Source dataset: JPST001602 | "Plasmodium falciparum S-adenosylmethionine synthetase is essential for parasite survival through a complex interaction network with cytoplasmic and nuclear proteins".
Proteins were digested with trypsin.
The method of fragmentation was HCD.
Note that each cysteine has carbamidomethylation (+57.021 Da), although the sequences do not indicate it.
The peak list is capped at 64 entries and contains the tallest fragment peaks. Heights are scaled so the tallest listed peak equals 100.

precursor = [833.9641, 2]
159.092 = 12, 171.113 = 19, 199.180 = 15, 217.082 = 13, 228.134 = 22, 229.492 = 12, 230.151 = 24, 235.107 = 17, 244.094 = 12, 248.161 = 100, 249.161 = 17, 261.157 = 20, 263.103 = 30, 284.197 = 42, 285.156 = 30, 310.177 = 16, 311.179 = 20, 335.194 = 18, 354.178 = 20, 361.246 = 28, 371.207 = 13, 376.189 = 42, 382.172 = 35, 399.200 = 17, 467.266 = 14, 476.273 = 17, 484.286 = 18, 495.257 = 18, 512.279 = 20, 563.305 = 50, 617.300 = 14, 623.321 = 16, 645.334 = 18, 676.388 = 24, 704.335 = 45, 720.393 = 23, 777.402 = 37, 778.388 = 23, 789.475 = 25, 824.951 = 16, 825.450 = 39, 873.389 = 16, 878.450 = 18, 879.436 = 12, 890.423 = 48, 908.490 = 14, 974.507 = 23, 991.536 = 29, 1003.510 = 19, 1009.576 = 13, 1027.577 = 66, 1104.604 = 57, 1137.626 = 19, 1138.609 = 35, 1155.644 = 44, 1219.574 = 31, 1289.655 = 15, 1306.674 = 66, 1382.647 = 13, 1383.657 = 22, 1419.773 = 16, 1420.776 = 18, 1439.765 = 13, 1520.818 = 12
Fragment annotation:
int(GI) 171.113
b_3+ 228.134
y_2-H2O+ 230.151
y_2+ 248.161
b_4+ 285.156
y_3+ 361.246
a_5+ 371.207
b_5-NH3+ 382.172
b_5+ 399.200
y_4+ 476.273
a_6+ 484.286
b_6-NH3+ 495.257
b_6+ 512.279
y_5+ 563.305
b_7-NH3+ 623.321
b_13-NH3++ 645.334
y_6+ 676.388
y_13++ 720.393
b_8+ 777.402
y_7+ 789.475
p-H2O++ 824.951
p-NH3++ 825.450
b_9+ 878.450
b_10-NH3+ 974.507
b_10+ 991.536
y_9-H2O+ 1009.576
y_9+ 1027.577
b_11+ 1104.604
y_10-H2O+ 1137.626
y_10-NH3+ 1138.609
y_10+ 1155.644
b_13-NH3+ 1289.655
b_13+ 1306.674
b_14+ 1419.773
b_14+ M+1 1420.776
b_15+ 1520.818
Match: GGIGNIQHTLISDITK
Estimated probability: 99%
PTMs: none | Precursor mass error: +5.2 ppm | Matched intensity: 64% | Precursor neutral mass: 1665.914 Da | Order not fixed by the main ion series: G1-I3